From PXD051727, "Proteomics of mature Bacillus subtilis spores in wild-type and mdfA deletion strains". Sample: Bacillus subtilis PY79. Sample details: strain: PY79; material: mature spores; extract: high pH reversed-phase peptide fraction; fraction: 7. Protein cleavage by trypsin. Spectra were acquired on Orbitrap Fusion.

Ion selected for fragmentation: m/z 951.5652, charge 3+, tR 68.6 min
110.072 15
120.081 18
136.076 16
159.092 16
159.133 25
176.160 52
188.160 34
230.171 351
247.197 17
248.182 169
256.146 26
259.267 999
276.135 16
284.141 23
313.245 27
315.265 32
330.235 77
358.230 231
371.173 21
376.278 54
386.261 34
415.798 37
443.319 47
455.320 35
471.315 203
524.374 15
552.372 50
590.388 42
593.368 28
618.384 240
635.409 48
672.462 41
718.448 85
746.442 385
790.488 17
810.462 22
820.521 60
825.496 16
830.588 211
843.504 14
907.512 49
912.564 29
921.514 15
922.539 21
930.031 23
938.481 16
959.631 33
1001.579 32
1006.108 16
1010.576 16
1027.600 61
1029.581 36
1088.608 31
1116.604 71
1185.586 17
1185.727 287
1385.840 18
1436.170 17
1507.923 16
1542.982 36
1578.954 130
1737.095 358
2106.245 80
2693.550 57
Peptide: [+229.1629]-QLFQPWSPPK[+229.1629]PEEPK[+229.1629]K[+229.1629]
Confidence: 0.99
Runners-up: none close
Modified residues: a TMT 6/10/11-plex tag on the N-terminus, a TMT 6/10/11-plex tag on K10, a TMT 6/10/11-plex tag on K15 and a TMT 6/10/11-plex tag on K16
Error: -1.2 ppm
Intensity explained: 61%
Backbone bonds with an ion: 12 of 15
Organism: Bacillus subtilis
Peak identities: 746.44 b4, 1737.10 y9, 230.17 cleaved tag, 1185.73 y6, 618.38 b3, 358.23 b1, 830.59 y3, 471.32 b2, 718.45 a4, 330.24 a1, 1116.60 b7, 820.52 y8(2+), 376.28 y1, 552.37 int PPK[+229.1629], 907.51 int PPK[+229.1629]PEE, 443.32 a2, 590.39 a3, 415.80 y3(2+), 1029.58 b6, 1542.98 y7, 455.32 int PK[+229.1629], 959.63 y4, 1001.58 a6, 1088.61 a7, 912.56 y10(2+), 593.37 y6(2+), 256.15 int PW-28, 284.14 int PW, 810.46 int PK[+229.1629]PEE, 371.17 int PWS, 922.54 int PWSPPK[+229.1629], 120.08 imm. F, 276.14 int FQ, 159.09 imm. W